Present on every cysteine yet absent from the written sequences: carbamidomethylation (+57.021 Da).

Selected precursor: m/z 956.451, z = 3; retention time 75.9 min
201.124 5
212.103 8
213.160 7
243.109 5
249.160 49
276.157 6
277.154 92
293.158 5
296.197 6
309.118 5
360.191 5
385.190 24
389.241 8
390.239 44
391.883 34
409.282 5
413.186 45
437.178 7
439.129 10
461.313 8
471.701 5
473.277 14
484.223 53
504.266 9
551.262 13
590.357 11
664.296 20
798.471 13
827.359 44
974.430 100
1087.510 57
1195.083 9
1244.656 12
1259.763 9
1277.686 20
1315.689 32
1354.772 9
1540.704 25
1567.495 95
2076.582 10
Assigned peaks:
mz,ion
276.157,y2 +EK
389.241,y3 +L
504.266,y4 +D
664.296,y5 +C
827.359,y6 +Y
974.430,y7 +F
1087.510,y8 +L
1540.704,y12
277.154,b2 +YL
390.239,b3 +L
590.357,b5 +VT
249.160,a2
201.124,internal-VT
212.103,internal-PN
213.160,internal-LV
243.109,internal-NQ
439.129,internal-YCD
Possible peptides: {"YLLVTLYDGCEPNNQLFYCDLEK": "99%"}
Modifications: only the fixed ones; Elemental formula: C129H191N29O41S2; Theoretical neutral mass: 2866.3194 Da; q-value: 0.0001; Protein: Prolyl endopeptidase (W8GKU3); Residues: 248-270; Protein's organism: Schistosoma mansoni; Measured neutral mass: 2866.331 Da; Order taken from the database: Y1-L2, V4-T5, L6-E11, P12-Q15, E22-K23

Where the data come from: Sample: Schistosoma mansoni. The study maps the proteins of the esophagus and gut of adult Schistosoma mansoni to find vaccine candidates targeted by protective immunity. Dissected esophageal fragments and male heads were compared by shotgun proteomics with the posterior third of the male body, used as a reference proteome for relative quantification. Sample details: material: esophageal fragment; time: adult, 45 days after mouse infection. Digest: trypsin.